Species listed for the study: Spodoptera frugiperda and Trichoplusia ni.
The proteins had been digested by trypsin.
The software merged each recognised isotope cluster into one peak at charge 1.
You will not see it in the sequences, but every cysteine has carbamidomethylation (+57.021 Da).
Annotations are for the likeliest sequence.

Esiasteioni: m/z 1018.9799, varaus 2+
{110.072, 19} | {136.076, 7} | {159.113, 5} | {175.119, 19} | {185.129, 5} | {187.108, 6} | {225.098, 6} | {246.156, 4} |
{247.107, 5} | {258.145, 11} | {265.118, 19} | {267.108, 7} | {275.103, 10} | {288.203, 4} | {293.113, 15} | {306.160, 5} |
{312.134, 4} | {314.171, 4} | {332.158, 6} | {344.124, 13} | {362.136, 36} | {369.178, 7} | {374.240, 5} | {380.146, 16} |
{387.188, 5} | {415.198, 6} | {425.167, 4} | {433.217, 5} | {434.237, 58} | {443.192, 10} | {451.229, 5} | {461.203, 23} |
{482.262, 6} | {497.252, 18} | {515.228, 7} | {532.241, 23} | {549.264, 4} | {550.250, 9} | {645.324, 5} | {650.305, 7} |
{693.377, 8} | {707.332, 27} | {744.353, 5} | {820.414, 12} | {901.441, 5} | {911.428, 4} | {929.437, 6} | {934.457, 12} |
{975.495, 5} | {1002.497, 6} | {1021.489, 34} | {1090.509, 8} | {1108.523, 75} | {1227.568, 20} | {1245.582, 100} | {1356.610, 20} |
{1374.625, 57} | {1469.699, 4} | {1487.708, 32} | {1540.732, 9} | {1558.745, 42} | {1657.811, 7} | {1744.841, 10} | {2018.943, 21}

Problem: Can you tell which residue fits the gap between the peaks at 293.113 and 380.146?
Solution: A residue mass of 87.032, that of serine (S), matches the observed gap of 87.033.

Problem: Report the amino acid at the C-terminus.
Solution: Arginine, symbol R.

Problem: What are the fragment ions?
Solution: 175.119 y1+ +R, 246.156 y2+ +A, 434.237 y4+ +ST, 549.264 y5+ +D, 650.305 y6+ +T, 707.332 y7+ +G, 820.414 y8+ +L, 934.457 y9+ +N, 1021.489 y10+ +S, 1108.523 y11+ +S, 1245.582 y12+ +H, 1374.625 y13+ +E, 1487.708 y14+ +L, 744.353 y14++, 1558.745 y15+ +A, 1657.811 y16+ +V, 1744.841 y17+ +S, 293.113 b2+ +EY, 380.146 b3+ +S, 550.250 b5+ +VA, 929.437 b8+ +LEH, 1090.509 y11-H2O+, 1227.568 y12-H2O+, 1356.610 y13-H2O+, 1469.699 y14-H2O+, 1540.732 y15-H2O+, 275.103 b2-H2O+, 362.136 b3-H2O+, 461.203 b4-H2O+, 532.241 b5-H2O+, 645.324 b6-H2O+, 911.428 b8-H2O+, 265.118 a2+, 901.441 a8+, 159.113 SV-CO internal, 185.129 AL internal, 187.108 SV internal, 225.098 HS internal, 258.145 SVA internal, 267.108 EH internal, 314.171 ALE internal, 387.188 LGTD internal, 451.229 ALEH internal, 110.072 imm(H), 136.076 imm(Y)

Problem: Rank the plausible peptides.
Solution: EYSVALEHSSNLGTDSTAR
Probability correct: 0.99
Alternatives: none

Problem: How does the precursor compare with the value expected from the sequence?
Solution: Referenced to the computed m/z of 1018.9796, the error is +0.3 ppm.

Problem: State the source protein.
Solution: ethanolamine-phosphate cytidylyltransferase (LOC126910649, A0A2H1V870, Spodoptera frugiperda), residues 155 to 173 (other genes whose proteins hold it: 1).

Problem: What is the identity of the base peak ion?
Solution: The ion y12+ gives the peak at m/z 1245.582; it corresponds to the last 12 residues (HSSNLGTDSTAR), charge 1+.

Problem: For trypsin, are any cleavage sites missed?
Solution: No.